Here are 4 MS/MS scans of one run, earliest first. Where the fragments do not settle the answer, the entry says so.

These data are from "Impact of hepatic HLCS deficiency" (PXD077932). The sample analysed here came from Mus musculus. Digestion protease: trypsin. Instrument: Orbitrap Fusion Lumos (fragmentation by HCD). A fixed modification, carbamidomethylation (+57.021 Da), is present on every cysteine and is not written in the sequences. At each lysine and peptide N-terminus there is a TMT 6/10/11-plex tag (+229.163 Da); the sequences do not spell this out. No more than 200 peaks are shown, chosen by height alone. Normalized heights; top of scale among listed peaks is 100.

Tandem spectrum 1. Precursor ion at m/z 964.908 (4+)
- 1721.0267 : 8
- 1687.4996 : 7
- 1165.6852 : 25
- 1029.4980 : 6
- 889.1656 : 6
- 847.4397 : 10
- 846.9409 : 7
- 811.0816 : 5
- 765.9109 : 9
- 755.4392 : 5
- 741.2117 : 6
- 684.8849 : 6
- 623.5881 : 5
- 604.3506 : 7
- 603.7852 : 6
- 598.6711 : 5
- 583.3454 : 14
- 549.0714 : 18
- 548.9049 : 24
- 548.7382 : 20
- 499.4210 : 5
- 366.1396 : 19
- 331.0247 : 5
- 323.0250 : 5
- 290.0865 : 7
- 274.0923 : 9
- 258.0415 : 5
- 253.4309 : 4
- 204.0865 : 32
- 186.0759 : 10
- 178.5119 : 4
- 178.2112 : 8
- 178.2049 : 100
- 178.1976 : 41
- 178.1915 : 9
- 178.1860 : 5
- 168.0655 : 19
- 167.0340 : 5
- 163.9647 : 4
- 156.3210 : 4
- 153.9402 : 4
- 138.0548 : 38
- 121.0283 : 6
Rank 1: unidentified
Neutral mass: 3855.603 Da

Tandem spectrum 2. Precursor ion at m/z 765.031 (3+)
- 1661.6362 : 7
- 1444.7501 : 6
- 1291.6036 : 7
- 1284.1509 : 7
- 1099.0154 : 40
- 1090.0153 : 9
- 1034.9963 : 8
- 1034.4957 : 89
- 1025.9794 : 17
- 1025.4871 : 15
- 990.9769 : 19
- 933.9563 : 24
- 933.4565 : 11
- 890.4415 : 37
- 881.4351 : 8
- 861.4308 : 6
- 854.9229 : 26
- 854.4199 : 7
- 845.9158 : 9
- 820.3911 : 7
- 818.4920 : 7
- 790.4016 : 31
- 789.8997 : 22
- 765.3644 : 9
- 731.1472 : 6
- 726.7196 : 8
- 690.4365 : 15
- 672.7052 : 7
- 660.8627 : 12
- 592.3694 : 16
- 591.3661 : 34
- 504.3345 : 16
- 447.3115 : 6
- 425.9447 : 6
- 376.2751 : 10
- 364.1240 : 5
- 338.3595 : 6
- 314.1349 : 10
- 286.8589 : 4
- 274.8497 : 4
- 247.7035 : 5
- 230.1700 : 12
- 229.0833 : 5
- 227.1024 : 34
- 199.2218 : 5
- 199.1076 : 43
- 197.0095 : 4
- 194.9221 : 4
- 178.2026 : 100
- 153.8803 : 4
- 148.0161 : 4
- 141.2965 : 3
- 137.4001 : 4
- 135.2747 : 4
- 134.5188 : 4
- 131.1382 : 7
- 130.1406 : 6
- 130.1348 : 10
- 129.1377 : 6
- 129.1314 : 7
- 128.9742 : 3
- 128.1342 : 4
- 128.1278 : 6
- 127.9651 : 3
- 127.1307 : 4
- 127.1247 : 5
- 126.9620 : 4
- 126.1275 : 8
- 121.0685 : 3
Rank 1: not identified
Neutral mass: 2292.071 Da

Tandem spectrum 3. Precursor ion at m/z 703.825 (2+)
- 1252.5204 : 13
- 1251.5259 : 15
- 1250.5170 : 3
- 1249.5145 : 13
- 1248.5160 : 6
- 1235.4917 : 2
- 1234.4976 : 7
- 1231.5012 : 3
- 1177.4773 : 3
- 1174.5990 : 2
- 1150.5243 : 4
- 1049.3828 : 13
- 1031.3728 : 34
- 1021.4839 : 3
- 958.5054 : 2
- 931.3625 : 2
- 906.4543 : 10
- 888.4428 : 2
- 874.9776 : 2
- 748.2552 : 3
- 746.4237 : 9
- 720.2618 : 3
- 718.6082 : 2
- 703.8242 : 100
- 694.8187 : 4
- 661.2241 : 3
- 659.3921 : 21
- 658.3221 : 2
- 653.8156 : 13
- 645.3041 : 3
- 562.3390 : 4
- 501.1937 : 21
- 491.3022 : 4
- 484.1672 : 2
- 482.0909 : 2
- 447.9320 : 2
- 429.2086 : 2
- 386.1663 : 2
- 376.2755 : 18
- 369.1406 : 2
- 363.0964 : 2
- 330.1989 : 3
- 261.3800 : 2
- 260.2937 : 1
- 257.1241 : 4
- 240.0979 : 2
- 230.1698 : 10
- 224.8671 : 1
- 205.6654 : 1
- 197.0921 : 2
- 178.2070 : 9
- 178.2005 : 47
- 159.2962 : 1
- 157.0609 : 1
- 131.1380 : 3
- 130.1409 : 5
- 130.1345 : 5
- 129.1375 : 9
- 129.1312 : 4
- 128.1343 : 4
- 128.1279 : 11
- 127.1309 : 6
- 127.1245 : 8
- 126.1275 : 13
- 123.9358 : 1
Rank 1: no peptide assigned
Neutral mass: 1405.635 Da

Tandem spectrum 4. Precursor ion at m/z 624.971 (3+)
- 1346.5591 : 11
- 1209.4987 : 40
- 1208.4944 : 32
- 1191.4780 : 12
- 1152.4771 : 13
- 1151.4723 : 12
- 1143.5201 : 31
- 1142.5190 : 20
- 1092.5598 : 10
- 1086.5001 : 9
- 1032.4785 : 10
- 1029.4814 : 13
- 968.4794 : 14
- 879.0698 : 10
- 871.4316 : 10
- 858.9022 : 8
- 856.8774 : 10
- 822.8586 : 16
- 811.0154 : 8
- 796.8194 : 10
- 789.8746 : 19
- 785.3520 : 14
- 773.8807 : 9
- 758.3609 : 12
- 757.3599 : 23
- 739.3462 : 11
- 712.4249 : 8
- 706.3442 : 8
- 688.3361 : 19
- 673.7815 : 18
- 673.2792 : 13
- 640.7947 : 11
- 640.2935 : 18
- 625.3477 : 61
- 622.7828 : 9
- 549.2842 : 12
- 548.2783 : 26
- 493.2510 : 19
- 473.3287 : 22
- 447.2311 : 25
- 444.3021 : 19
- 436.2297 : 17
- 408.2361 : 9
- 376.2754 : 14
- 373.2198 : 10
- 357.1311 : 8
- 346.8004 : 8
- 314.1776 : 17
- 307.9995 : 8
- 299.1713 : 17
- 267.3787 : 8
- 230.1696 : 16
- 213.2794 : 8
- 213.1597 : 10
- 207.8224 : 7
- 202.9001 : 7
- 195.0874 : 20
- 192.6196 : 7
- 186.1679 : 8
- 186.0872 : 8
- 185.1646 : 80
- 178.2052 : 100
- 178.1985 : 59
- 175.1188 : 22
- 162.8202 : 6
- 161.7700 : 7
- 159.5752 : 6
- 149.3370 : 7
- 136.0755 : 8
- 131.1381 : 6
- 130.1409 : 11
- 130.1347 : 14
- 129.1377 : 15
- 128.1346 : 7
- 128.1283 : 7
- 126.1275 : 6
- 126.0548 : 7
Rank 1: not identified
Neutral mass: 1871.891 Da